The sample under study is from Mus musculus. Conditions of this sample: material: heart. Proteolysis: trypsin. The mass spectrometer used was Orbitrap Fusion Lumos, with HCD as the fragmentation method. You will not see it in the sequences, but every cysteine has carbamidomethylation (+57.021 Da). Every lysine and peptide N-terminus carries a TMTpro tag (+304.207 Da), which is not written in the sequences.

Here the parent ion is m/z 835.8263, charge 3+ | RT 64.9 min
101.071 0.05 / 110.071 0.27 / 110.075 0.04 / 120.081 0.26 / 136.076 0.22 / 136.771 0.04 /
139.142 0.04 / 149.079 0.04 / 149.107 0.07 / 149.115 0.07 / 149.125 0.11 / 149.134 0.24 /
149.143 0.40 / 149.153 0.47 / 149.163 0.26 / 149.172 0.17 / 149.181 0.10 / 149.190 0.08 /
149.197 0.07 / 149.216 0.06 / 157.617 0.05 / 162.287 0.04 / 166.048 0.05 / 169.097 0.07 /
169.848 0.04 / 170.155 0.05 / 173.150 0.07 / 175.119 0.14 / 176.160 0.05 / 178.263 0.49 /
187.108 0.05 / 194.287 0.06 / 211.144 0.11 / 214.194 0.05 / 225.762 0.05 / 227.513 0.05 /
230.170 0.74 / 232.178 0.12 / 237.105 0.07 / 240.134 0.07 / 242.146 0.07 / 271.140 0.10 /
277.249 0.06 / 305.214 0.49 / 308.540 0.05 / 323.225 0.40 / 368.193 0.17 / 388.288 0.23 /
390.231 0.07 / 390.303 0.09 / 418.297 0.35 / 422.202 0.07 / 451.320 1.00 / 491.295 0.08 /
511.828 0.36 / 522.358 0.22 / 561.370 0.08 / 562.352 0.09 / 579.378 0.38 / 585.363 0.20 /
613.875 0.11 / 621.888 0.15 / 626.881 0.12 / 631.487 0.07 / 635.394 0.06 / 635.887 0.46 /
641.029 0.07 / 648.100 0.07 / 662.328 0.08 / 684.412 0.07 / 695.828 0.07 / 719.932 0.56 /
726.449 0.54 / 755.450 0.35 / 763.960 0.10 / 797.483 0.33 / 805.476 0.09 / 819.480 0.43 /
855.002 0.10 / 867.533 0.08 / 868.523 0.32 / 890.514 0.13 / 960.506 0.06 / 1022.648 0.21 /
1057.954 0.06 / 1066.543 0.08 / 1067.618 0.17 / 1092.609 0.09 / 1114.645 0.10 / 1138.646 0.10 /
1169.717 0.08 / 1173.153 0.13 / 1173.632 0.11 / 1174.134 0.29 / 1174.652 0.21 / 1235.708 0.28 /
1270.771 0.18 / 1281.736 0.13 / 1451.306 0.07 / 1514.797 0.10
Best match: LGKDFTPAAQAAFQK [almost certain, 99%]
Elemental formula: C97[13C]21H188N22[15N]6O30
Theoretical neutral mass: 2504.4573 Da
Bond coverage: 12 of 14
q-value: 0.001
Observed mass: 2504.457 Da
Termini: one end was not made by the enzyme
What each peak is:
y1 451.32
b8++ 719.93
y3 726.45
whole tag 305.21
b6++ 635.89
b10++ 819.48
y2 579.38
b4++ 511.83
b1 418.30
b9++ 755.45
y4 797.48
y5 868.52
y9 1235.71
immonium F 120.08
b4 1022.65
b5++ 585.36
b6 1270.77
int PAAQ 368.19
y7 1067.62
b12++ 890.51
b6-H2O++ 626.88
b11++ 855.00
int AAQ 271.14
y8 1138.65
a1 390.30
y2-NH3 562.35
y2-H2O 561.37
b5 1169.72
b7++ 684.41
int PAA 240.13
int PA 169.10
immonium Q 101.07